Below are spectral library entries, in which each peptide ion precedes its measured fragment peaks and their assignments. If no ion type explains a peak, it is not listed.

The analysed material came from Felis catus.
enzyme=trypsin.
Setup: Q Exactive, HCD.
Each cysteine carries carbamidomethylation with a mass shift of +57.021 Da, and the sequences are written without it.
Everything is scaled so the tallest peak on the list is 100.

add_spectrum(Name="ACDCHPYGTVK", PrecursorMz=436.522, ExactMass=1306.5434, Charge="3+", m_z=np.array([664.367,129.102,147.113,110.072,130.086,618.759,538.745,567.312,332.686,481.231,204.080,404.249,298.097,413.125,232.076,133.043,276.063,246.181,801.425,401.216,646.356,270.101,573.153,530.231,610.248,419.191]), I=np.array([100.0,93.4,74.0,57.4,54.7,36.7,34.9,24.2,23.4,22.1,21.8,21.0,20.1,18.5,17.1,17.0,16.6,15.6,15.4,13.3,12.0,9.7,9.4,5.0,5.0,5.0]), ion=["y6+","y1-H2O+","y1+","Imm-H","y1-NH3+","y10++","y9++","y5+","y6++","y8++","a2+","y4+","int(CH)","int(DCH)","b2+","Imm-C(cam)","int(CD)","y2+","y7+","y7++","y6-H2O+","int(CH-CO)","int(CDCH)","y9-NH3++","y10-NH3++","int(PYGT)"])
Assignment confidence: confident, 99%

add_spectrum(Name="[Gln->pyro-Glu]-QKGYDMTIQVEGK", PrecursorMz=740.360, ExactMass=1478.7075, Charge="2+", m_z=np.array([129.102,204.134,240.134,333.177,1020.503,774.437,575.246,905.478,315.166,560.305,673.388,1240.585,460.221,222.124,297.155,147.113,186.123,543.278,136.076,557.236,731.352,279.146,130.087,101.071,542.295,807.340,789.324,242.150,706.286]), I=np.array([100.0,74.8,55.9,37.3,35.9,35.5,34.4,34.2,33.5,26.2,23.5,20.3,19.4,18.8,17.7,17.4,15.5,15.5,14.8,12.2,12.0,11.3,11.0,10.0,8.1,7.7,7.6,7.5,6.8]), ion=["y1-H2O+","y2+","b2+","y3+","y9+","y7+","b5+","y8+","y3-H2O+","y5+","y6+","y11+","b4+","b2-H2O+","b3+","y1+","y2-H2O+","y5-NH3+","Imm-Y","b5-H2O+","p-H2O++","b3-H2O+","y1-NH3+","Imm-Q","y5-H2O+","b7+","b7-H2O+","int(IQ)","b6+"])
Assignment confidence: confident, 99%

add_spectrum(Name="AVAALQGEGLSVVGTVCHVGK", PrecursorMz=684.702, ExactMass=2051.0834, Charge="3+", m_z=np.array([143.118,242.150,171.113,857.429,313.187,956.502,1142.594,147.113,129.102,805.407,749.885,285.192,256.166,204.134,800.406,110.071,804.904,1055.558,185.128,244.093,813.916,186.123,426.270,839.423,303.202,440.261,699.360]), I=np.array([100.0,85.8,78.4,70.1,53.2,50.3,26.0,19.2,18.9,18.8,16.9,16.6,15.9,15.3,13.8,13.0,11.8,11.7,11.2,11.1,10.9,10.9,10.1,9.8,9.4,9.4,8.8]), ion=["a2+","b3+","b2+","y8+","b4+","y9+","y11+","y1+","y1-H2O+","y16-NH3++","y15++","y3-H2O+","int(AAL)","y2+","y7+","Imm-H","y16-H2O++","y10+","int(AL)","int(GEG)","y16++","y2-H2O+","b5+","y8-H2O+","y3+","y4+","y6+"])
Assignment confidence: confident, 99%

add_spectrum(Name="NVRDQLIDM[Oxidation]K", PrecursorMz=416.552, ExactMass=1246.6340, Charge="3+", m_z=np.array([294.148,409.175,230.150,522.260,129.102,186.124,613.307,458.260,345.177,147.113,517.768,726.387,468.221,485.246,596.278,130.086,485.767,585.308,535.301,698.394,567.305,509.250,101.071]), I=np.array([100.0,71.5,63.0,58.3,58.1,49.8,46.8,42.3,36.2,31.2,20.3,19.5,16.5,16.5,15.8,14.6,12.0,11.4,7.4,6.4,5.7,5.6,4.7]), ion=["y2+","y3+","y2-CH4SO+","y4+","y1-H2O+","a2+","b5+","y4-CH4SO+","y3-CH4SO+","y1+","y8++","b6+","b4-NH3+","b4+","b5-NH3+","y1-NH3+","y8-CH4SO++","a5+","y9-CH4SO++","a6+","y9++","y8-NH3++","Imm-Q"])
Assignment confidence: confident, 99%